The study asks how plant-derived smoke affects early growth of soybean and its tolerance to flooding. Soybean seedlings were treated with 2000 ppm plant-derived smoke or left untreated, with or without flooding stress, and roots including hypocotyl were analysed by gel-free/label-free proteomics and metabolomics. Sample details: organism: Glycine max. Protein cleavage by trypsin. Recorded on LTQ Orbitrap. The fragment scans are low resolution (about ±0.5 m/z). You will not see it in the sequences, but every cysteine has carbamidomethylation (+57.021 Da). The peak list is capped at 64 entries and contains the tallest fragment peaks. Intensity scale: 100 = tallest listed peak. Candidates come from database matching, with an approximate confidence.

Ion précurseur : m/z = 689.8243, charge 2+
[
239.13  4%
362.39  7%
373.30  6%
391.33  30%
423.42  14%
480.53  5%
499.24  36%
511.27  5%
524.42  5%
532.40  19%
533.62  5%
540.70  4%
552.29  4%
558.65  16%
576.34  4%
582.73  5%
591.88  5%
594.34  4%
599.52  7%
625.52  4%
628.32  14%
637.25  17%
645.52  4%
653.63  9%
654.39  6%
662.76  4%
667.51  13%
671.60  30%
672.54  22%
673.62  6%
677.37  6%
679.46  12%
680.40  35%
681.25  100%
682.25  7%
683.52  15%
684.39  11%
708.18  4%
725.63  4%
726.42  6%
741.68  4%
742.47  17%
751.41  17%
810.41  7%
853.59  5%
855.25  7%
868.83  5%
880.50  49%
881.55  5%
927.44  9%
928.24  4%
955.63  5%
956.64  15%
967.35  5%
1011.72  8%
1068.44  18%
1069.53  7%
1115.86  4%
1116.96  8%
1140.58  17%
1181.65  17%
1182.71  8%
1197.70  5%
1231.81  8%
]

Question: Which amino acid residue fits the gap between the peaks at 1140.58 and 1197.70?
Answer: The observed gap, 57.12, agrees with the residue mass of glycine (G), 57.02.

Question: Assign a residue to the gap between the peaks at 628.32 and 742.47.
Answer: Delta = 114.15; match: asparagine (N) (residue mass 114.04).

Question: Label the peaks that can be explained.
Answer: 239.13 (y2); 423.42 (b3); 499.24 (y4); 524.42 (b4); 628.32 (y5); 637.25 (b5); 681.25 (parent-H2O^2+); 742.47 (y6); 751.41 (b6); 880.50 (b7); 881.55 (b7 13C); 956.64 (y8); 1140.58 (b9); 1197.70 (b10)

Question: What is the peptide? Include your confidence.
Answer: HWVTLNEPYGY
Chance of being right: 99%